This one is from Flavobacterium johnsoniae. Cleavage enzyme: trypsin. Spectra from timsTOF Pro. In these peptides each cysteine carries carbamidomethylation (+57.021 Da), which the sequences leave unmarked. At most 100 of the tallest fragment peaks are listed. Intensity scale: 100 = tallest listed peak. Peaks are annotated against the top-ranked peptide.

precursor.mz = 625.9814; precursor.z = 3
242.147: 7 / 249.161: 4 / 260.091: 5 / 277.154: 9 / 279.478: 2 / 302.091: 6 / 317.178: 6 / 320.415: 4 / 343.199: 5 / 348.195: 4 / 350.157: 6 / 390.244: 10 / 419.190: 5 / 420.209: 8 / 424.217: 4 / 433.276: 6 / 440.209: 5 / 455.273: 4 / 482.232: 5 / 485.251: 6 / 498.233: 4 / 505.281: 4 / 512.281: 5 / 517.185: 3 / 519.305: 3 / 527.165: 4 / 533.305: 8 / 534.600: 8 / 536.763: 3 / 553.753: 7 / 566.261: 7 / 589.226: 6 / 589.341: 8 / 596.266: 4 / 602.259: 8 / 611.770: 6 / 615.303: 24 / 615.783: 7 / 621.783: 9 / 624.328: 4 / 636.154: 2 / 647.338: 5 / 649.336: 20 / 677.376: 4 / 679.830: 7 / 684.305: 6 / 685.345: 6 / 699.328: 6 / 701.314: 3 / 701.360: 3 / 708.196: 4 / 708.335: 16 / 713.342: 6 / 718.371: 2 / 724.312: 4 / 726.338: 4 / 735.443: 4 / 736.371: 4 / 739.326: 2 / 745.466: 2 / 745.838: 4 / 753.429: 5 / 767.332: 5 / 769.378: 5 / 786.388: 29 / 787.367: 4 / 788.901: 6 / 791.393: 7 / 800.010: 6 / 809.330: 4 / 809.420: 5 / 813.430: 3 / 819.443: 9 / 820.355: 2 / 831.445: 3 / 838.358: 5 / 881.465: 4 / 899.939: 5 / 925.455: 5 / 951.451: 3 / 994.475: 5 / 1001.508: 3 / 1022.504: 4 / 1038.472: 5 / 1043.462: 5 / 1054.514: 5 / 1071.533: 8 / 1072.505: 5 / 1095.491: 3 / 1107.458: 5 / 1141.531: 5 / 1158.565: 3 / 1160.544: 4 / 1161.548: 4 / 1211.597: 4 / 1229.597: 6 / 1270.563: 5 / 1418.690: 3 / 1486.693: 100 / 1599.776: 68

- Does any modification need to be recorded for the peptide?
  No modification to report.

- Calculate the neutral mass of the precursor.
  Evaluating 3 × (m/z − 1.00728) gives 1874.922 Da.

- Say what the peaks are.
  * 505.281 = y4
* 649.336 = y6
* 786.388 = y7
* 1071.533 = y10
* 1158.565 = y11
* 1229.597 = y12
* 615.303 = y12++
* 679.830 = y13++
* 708.335 = y14++
* 1486.693 = y15
* 1599.776 = y16
* 277.154 = b2
* 390.244 = b3
* 647.338 = b6
* 718.371 = b7
* 769.378 = y7-NH3
* 881.465 = y8-H2O
* 1054.514 = y10-NH3
* 1141.531 = y11-NH3
* 1211.597 = y12-H2O
* 699.328 = y14-H2O++
* 791.393 = b16-NH3++
* 249.161 = a2
* 260.091 = int. SGD

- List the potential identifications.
  YIIAGEASGDLHGSNLMK - firm, 99%

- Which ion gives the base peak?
  The identity of the m/z 1486.693 peak is y15: the last 15 residues (AGEASGDLHGSNLMK), charge 1+.